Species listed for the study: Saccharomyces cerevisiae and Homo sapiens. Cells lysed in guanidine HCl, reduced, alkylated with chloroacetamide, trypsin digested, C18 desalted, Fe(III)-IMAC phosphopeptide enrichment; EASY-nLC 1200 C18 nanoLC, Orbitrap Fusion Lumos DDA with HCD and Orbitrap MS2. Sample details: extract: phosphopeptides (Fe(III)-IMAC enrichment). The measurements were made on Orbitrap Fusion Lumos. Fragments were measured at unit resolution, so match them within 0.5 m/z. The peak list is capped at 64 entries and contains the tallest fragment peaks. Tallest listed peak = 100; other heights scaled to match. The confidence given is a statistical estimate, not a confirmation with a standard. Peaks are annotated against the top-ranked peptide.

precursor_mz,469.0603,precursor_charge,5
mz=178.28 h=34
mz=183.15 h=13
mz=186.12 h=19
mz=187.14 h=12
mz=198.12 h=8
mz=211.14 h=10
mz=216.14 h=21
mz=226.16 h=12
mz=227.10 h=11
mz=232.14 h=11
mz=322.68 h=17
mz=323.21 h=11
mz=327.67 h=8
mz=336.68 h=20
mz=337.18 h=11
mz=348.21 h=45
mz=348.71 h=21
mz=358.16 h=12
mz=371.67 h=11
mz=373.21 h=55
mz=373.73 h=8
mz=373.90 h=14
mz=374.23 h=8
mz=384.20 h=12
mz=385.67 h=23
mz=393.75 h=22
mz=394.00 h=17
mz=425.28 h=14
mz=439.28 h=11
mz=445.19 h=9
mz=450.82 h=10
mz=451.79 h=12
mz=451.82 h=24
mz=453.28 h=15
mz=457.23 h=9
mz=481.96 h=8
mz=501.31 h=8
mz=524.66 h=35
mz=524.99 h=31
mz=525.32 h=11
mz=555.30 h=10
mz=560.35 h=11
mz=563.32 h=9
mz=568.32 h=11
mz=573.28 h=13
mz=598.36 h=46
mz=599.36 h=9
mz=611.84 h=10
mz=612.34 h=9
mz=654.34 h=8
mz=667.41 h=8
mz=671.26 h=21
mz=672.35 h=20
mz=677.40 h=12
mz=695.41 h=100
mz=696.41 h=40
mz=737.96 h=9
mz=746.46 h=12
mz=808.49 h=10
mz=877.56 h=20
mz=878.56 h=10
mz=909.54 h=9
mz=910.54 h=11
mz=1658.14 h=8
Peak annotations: no assignments
Best candidate: none found